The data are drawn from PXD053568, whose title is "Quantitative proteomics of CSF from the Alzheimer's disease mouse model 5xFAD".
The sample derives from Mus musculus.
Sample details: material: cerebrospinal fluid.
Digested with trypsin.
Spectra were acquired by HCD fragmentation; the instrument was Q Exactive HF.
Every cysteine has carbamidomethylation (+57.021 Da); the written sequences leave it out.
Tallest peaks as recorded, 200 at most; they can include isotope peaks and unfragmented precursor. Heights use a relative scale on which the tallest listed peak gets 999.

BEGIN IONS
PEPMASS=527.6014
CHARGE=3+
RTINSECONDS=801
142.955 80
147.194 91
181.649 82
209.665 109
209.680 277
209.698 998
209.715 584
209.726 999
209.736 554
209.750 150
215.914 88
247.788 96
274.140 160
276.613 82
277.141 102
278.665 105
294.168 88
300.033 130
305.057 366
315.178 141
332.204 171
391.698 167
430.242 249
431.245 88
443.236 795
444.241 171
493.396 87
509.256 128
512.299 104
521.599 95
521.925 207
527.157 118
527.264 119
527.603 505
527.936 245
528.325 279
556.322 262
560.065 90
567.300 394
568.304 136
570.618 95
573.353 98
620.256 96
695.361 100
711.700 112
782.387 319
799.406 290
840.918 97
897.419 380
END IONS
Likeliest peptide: RTGQLQDSQHRPSA (almost certain, 99%)
Modified residues: none | Precursor error: +0.5 ppm | Matched intensity: 46% | Bond coverage: 9 of 13 | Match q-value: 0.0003 | Peptide ends: one end was not made by the enzyme | Residues whose order the peaks leave open: R1-G3, P12-A14
Ions assigned:
m/z 443.236: b(4)
m/z 527.603: p(3+)
m/z 567.300: y(5)
m/z 897.419: y(8)
m/z 782.387: y(7)
m/z 799.406: b(7)
m/z 528.325: a(5)
m/z 556.322: b(5)
m/z 430.242: y(4)
m/z 527.936: p(3+) 13C
m/z 521.925: p-NH3(3+)
m/z 444.241: b(4) 13C
m/z 391.698: y(7)(2+)
m/z 274.140: y(3)
m/z 315.178: b(3)
m/z 568.304: y(5) 13C
m/z 509.256: int(SQHR)
m/z 278.665: b(5)(2+)
m/z 695.361: y(6)
m/z 521.599: p-H2O(3+)
m/z 431.245: y(4) 13C